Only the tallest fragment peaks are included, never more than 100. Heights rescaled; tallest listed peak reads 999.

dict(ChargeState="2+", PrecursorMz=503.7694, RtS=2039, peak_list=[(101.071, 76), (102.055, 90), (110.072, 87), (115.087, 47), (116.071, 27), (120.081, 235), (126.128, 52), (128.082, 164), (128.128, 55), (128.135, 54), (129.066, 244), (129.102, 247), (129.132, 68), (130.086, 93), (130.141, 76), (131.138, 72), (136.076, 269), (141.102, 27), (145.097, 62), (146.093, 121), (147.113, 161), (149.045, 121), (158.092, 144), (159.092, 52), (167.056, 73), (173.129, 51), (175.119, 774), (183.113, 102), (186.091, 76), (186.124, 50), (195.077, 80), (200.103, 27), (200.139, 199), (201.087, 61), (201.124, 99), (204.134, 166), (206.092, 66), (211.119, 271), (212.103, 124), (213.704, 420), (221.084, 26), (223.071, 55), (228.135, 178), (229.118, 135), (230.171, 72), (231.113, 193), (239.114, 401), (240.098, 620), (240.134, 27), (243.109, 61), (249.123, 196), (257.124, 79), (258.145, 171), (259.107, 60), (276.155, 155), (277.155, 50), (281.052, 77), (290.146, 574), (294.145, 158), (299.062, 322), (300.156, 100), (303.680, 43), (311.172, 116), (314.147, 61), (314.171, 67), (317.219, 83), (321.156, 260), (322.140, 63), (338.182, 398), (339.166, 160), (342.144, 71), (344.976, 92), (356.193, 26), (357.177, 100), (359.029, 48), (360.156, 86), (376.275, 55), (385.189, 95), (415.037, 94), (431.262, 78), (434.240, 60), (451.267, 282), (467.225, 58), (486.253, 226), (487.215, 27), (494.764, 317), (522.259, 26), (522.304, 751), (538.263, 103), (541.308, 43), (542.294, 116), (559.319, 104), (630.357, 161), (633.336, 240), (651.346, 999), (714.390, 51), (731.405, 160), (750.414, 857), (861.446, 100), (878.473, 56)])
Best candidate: QQVEALYR, confident
Elemental formula: C44H71N13O14 | Precursor mass error: -0.1 ppm | Explained intensity: 52% | Bond coverage: 7 of 7 | Protein: Small ribosomal subunit protein uS2m (MRPS2, Q9Y399) | Position in protein: 265-272 | Taxon: Homo sapiens | Residues the ladder does not order: none
Peak annotations: 101.07 a1, 102.06 imm(E), 136.08 imm(Y), 158.09 y1-NH3, 175.12 y1, 200.14 int. QV-CO, 201.09 int. EA, 201.12 int. VE-CO, 228.14 int. QV, 229.12 int. VE, 239.11 b2-H2O, 240.10 b2-NH3, 257.12 b2, 277.16 int. LY, 300.16 int. VEA, 314.17 int. EAL, 321.16 y2-NH3, 338.18 y2, 339.17 b3-NH3, 356.19 b3, 357.18 int. QVE, 434.24 y3-NH3, 451.27 y3, 467.23 b4-H2O, 494.76 precursor-H2O^2, 522.30 y4, 538.26 b5-H2O, 633.34 y5-H2O, 651.35 y5, 750.41 y6, 861.45 y7-NH3, 878.47 y7
Probable co-eluting peptide: EFTAQNLGK, 2+, precursor 504.26. Ions: 147.11 y1, 204.13 y2, 317.22 y3, 431.26 y4, 559.32 y5, 630.36 y6, 731.41 y7

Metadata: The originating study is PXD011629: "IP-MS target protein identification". The proteins were cleaved with trypsin. Peptide fragmentation: HCD.